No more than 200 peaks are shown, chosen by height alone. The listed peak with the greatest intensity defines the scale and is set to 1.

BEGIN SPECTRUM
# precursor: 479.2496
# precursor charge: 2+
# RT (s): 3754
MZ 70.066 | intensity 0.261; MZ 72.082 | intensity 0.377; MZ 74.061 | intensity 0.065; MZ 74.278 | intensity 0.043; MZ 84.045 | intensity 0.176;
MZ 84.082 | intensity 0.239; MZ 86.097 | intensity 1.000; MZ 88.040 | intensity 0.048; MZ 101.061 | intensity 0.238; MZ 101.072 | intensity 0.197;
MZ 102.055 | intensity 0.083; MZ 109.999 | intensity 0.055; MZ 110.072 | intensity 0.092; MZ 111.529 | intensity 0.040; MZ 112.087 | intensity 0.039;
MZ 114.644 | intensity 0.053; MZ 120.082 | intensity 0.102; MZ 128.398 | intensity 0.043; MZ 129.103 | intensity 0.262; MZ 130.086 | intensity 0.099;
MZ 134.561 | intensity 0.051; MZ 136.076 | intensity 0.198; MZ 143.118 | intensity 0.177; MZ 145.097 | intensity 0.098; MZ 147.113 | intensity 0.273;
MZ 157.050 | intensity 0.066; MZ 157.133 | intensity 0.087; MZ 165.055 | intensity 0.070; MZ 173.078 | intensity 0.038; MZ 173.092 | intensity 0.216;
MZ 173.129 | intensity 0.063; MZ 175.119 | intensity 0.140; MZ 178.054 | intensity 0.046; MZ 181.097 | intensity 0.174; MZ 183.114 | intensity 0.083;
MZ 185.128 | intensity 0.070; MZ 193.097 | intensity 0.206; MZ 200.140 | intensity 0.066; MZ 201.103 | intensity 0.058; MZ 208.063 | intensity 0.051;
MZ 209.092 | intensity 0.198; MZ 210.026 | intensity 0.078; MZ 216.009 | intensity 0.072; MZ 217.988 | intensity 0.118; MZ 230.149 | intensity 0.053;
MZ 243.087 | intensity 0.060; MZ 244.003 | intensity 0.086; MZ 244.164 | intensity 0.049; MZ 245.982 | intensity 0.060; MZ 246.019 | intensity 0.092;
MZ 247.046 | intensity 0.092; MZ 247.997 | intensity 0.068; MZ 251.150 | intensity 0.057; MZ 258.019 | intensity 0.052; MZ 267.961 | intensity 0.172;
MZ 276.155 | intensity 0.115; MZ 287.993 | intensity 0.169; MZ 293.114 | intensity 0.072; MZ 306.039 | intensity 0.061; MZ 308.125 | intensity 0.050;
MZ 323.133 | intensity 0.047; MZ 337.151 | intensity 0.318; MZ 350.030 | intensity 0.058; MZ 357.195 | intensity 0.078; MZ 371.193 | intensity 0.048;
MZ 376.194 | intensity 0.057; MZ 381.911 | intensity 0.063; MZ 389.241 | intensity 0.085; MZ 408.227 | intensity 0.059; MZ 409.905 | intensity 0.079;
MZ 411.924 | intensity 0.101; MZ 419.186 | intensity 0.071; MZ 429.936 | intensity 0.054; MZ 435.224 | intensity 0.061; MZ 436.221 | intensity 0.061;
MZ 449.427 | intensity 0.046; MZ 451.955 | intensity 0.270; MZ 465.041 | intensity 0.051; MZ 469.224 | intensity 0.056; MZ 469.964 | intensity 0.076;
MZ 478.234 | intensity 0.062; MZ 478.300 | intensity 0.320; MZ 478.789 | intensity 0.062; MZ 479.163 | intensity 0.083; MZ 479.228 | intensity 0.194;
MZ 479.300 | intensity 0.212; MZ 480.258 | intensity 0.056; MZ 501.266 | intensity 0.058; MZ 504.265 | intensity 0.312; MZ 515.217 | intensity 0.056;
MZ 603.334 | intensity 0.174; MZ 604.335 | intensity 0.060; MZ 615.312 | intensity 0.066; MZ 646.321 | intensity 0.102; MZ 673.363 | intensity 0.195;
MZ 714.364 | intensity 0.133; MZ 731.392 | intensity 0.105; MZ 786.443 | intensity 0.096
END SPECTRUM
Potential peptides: {"EPQVDLEK": 0.99}
Modified residues: none
Molecular formula: C41H68N10O16
Calculated monoisotopic mass: 956.4815 Da
Precursor mass error: +3.3 ppm
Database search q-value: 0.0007
Precursor neutral mass: 956.485 Da
Residues whose order the peaks leave open: E1-P2
Peaks accounted for:
147.113	y(1)
276.155	y(2)
389.241	y(3)
504.265	y(4)
603.334	y(5)
731.392	y(6)
129.103	y(1)-H2O
130.086	y(1)-NH3
714.364	y(6)-NH3
357.195	y(6)-H2O++
209.092	b(2)-H2O
337.151	b(3)-H2O
436.221	b(4)-H2O
102.055	a(1)
70.066	imm(P)
72.082	imm(V)
84.045	imm(E-H2O)
84.082	imm(K-NH3)
86.097	imm(L/I)
88.040	imm(D)
101.072	imm(Q)
604.335	y(5) 13C

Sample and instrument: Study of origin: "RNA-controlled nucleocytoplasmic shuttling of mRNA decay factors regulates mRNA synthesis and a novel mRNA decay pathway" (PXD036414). The analysed material came from Saccharomyces cerevisiae. The study asks how nucleocytoplasmic shuttling of the yeast mRNA decay factor Xrn1, imported by the karyopherin Kap120 through two nuclear localization sequences, controls mRNA synthesis and decay. Proteomics runs profile the interactome of FLAG-tagged Xrn1 purified from yeast. Sample details: treatment: anti-FLAG pull-down (bait Xrn1-FLAG); extract: SDS-PAGE in-gel tryptic digest. Proteolytic enzyme: trypsin. How were the spectra acquired? On Q Exactive, using HCD.